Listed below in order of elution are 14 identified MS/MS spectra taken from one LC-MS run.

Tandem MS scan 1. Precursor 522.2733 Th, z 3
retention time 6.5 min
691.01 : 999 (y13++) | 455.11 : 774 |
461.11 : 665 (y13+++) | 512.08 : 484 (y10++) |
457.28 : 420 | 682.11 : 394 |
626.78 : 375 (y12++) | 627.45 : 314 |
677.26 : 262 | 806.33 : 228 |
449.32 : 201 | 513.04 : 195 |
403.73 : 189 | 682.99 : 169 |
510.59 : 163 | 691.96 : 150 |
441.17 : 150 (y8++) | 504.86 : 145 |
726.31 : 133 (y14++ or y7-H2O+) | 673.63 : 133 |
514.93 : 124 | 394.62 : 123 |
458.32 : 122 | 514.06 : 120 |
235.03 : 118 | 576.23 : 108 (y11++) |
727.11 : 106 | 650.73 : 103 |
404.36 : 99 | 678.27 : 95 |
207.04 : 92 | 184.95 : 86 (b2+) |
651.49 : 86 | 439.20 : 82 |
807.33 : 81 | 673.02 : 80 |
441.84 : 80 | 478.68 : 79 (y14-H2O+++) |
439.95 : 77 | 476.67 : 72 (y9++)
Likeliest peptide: LAQTQAAHPVQDGTK
How sure: 0.99

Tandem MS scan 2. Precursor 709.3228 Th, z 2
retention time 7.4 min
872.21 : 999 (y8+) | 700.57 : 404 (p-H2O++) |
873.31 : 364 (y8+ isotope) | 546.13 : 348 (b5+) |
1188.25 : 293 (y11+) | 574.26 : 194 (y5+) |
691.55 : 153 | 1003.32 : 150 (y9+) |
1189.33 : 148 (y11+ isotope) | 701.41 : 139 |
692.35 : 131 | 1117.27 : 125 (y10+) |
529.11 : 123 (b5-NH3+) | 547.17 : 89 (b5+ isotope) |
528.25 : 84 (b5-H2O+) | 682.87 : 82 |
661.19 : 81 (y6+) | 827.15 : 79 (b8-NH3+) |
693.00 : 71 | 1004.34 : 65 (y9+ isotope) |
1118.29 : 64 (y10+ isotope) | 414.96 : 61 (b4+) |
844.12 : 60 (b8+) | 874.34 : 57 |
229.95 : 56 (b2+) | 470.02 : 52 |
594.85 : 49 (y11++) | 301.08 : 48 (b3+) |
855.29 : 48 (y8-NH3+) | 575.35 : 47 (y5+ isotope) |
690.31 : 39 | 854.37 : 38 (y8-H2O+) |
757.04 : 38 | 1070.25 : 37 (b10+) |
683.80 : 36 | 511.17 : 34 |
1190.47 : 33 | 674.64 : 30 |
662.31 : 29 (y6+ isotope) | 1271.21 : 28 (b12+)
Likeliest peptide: TQANMPNSPENSK
How sure: 0.99

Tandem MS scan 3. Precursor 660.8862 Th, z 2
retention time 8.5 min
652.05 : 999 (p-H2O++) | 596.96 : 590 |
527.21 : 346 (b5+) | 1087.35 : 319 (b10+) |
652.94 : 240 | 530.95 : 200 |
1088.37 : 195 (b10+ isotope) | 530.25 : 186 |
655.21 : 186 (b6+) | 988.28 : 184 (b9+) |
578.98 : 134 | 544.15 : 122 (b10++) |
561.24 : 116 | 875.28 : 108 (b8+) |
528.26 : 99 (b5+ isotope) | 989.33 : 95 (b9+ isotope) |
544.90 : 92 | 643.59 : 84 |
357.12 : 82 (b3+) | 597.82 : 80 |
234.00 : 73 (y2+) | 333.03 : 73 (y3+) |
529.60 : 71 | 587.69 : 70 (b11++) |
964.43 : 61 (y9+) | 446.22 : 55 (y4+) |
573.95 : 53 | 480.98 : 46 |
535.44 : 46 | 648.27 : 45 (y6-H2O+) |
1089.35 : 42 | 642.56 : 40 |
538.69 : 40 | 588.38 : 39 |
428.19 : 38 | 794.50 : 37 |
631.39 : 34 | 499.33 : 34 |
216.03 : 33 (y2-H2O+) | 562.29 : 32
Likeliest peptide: RAEAVKGYLVSK
How sure: 0.99

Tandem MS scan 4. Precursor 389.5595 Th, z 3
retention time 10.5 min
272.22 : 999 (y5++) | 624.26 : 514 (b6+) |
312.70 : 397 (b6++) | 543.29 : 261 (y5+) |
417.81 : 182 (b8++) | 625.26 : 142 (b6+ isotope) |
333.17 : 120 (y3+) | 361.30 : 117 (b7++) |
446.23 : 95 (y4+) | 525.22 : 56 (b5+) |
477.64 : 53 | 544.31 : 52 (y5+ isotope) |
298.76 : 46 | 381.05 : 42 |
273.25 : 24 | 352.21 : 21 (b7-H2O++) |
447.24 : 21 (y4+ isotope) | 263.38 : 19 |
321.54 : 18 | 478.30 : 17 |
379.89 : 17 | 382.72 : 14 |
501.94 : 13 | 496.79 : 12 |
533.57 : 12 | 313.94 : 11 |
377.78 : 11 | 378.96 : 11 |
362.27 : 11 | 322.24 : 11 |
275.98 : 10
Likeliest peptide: GRPVDVPIGTR
How sure: 0.99

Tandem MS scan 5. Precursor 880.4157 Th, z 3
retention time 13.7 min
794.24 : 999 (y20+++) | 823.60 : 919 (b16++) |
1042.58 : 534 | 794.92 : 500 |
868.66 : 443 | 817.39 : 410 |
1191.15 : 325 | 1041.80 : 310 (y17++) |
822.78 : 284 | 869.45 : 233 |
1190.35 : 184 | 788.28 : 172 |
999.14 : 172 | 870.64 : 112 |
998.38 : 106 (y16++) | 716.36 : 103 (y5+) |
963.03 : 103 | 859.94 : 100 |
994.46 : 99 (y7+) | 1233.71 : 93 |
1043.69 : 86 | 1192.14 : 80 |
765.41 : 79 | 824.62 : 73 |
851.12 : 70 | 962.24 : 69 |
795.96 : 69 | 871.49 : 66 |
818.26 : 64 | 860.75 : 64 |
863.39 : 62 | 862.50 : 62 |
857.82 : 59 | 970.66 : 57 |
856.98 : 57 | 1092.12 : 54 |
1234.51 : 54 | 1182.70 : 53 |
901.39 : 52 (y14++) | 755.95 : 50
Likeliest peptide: ATSPTVSGHTFTTGYHYDQYHLR
How sure: 0.90

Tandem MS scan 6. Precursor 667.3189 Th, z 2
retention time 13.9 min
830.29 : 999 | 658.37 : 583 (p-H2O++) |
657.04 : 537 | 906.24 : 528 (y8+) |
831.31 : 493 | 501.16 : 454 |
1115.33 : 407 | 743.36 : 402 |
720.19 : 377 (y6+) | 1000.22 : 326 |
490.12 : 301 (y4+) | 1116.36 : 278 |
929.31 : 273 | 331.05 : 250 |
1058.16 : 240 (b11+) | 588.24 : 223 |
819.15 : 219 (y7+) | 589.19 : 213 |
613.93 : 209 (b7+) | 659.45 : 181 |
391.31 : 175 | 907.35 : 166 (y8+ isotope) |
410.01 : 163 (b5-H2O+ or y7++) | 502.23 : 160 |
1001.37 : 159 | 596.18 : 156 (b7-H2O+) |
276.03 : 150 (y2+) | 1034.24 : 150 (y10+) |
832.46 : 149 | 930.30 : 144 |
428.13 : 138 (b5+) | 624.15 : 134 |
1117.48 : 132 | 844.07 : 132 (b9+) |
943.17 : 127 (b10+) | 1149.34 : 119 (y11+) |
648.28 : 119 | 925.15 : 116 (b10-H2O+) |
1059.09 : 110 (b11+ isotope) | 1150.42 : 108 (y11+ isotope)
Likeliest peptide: SPDGASVMVVDEK
How sure: 0.99

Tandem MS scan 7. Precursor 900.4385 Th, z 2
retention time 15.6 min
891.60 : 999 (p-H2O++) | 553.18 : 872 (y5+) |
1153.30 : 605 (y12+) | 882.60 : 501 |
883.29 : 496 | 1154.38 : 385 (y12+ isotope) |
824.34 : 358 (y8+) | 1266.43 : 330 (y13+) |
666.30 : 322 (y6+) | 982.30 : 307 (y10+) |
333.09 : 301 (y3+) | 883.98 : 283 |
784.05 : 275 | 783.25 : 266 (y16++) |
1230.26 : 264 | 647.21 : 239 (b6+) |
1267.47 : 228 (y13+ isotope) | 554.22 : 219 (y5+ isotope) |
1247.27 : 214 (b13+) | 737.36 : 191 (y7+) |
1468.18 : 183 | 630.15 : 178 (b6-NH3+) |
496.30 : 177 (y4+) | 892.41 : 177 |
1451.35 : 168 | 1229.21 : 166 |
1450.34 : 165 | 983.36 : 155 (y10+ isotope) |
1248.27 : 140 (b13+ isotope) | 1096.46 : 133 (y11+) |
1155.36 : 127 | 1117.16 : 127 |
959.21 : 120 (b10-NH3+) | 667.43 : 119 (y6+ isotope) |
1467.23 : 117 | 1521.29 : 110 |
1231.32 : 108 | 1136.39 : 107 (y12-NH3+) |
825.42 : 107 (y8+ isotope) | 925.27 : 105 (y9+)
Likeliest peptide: AYNGQLGNGTSALGYASR
How sure: 0.99

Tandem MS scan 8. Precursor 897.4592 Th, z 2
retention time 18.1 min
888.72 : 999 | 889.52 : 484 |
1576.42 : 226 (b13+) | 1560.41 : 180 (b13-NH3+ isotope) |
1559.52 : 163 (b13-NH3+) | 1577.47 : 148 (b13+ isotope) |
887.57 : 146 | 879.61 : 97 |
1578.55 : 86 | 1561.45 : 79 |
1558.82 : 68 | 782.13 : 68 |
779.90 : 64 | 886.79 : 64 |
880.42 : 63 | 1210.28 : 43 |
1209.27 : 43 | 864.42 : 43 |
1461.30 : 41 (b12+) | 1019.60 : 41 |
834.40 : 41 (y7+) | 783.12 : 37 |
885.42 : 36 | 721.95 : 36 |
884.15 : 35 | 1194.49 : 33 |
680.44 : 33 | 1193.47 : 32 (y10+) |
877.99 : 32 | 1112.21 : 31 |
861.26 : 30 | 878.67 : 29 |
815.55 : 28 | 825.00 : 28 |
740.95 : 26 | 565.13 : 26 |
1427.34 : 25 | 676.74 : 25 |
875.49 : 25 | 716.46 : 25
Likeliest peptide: QLVMETEEFRVVDAK
How sure: 0.90

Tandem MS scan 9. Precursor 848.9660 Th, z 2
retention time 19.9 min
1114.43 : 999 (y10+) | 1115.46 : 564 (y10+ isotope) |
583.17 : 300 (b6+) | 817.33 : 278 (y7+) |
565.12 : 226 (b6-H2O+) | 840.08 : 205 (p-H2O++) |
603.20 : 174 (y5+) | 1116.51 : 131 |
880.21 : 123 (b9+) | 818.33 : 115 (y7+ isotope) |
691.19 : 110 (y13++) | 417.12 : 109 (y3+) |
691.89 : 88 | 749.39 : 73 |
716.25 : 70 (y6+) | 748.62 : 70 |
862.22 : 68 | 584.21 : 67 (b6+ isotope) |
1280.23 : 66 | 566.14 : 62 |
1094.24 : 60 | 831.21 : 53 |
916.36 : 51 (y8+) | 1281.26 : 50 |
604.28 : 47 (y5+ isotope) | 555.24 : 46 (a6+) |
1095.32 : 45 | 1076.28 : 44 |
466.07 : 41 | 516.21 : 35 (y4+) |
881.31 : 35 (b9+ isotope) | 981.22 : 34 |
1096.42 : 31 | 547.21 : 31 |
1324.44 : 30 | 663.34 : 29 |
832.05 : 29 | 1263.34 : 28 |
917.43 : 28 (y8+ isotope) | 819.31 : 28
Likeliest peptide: VTDGPIPTVTLSVNQR
How sure: 0.99

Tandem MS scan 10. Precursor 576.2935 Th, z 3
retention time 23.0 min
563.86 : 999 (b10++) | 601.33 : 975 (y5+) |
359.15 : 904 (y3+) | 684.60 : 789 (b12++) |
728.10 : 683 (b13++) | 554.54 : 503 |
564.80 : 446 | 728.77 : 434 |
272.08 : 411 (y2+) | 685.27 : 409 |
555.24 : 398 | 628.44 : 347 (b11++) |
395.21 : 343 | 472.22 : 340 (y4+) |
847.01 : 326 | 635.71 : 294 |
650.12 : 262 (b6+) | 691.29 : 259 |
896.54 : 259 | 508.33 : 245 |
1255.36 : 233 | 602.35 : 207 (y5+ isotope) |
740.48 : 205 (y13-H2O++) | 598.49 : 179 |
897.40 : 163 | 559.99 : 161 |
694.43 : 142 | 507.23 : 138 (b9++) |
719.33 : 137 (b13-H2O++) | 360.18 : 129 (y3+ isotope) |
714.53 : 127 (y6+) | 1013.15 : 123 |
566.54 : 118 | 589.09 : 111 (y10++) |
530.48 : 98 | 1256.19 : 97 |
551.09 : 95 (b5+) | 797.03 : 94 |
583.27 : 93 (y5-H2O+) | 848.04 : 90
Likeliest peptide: TQSAYVFDTIELSPR
How sure: 0.99

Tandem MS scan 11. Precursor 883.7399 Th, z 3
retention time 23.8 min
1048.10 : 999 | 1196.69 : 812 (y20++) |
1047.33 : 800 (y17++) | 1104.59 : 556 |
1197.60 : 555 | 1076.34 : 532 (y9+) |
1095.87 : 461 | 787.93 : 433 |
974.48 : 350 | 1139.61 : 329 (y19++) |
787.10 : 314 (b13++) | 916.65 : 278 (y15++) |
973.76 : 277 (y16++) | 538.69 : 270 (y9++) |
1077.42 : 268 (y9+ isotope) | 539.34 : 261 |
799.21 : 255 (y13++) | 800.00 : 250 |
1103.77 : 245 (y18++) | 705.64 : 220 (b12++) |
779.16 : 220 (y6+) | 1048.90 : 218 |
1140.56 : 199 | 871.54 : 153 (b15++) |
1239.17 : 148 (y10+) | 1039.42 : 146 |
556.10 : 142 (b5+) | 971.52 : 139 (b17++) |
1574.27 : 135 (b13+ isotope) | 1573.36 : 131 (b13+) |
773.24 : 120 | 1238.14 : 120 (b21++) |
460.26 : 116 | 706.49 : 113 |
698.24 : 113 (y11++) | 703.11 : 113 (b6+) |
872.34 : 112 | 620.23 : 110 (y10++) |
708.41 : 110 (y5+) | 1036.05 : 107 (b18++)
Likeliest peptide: AWNALFDAYSDRYPAEAEQFER
How sure: 0.99

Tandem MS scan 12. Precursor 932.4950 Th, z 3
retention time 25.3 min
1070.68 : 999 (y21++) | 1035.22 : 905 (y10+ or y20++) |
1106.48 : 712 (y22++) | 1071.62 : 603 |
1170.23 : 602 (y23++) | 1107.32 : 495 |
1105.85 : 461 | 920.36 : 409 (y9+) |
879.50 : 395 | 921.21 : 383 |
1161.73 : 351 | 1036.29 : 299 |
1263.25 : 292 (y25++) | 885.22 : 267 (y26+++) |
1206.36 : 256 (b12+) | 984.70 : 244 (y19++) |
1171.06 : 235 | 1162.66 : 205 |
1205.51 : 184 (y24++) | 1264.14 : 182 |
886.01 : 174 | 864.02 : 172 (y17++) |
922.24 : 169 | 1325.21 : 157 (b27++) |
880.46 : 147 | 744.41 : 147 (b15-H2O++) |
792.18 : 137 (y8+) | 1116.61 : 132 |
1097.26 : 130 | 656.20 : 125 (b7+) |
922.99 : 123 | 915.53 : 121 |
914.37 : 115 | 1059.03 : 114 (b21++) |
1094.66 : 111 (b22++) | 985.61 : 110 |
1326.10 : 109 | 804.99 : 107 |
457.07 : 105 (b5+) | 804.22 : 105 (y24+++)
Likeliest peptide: AAQDAQAATQLHEGIAALDKLAGGSFIK
How sure: 0.99

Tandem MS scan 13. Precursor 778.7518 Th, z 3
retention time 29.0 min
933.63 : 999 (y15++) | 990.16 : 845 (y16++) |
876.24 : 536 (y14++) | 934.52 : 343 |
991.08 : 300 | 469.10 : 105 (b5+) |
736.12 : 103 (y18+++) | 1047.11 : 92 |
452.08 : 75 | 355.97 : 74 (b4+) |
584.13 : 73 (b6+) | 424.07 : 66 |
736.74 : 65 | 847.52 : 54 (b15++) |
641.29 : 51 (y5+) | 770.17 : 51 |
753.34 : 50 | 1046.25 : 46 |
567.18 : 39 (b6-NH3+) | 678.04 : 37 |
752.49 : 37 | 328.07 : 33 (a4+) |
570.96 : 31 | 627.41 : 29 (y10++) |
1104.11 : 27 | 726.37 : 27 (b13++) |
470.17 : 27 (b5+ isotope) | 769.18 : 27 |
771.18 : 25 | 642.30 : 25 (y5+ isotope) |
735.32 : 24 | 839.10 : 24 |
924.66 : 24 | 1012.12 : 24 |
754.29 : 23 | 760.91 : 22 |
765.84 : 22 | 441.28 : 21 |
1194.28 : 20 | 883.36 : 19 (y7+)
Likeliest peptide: GANLLDWPLTLKELEPYYAK
How sure: 0.99

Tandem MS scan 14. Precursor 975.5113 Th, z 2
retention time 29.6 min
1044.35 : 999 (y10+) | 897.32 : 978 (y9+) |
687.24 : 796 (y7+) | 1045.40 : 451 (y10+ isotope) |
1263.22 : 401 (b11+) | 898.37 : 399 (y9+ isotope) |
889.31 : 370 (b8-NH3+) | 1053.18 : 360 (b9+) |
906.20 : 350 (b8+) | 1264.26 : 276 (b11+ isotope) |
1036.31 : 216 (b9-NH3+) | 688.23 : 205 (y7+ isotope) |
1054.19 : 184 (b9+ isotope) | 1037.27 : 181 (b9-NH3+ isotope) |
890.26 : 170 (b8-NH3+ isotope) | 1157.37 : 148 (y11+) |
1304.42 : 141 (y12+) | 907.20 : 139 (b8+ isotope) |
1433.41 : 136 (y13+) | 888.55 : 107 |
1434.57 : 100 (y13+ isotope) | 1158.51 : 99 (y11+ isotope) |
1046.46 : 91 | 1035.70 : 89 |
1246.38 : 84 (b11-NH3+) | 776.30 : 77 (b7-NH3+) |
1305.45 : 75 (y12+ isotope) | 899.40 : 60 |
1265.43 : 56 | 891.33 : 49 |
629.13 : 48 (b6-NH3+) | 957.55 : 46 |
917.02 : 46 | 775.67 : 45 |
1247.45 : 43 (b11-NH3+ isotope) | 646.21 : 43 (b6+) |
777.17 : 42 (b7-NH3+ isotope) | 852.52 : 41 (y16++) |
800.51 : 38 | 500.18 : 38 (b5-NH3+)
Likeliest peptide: FVGNVEFIFPLPGSGVDR
How sure: 0.90

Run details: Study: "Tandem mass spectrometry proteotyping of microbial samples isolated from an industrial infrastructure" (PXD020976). Proteolytic enzyme: trypsin. Acquisition instrument: LTQ Orbitrap. The fragment scans are low resolution (about ±0.5 m/z).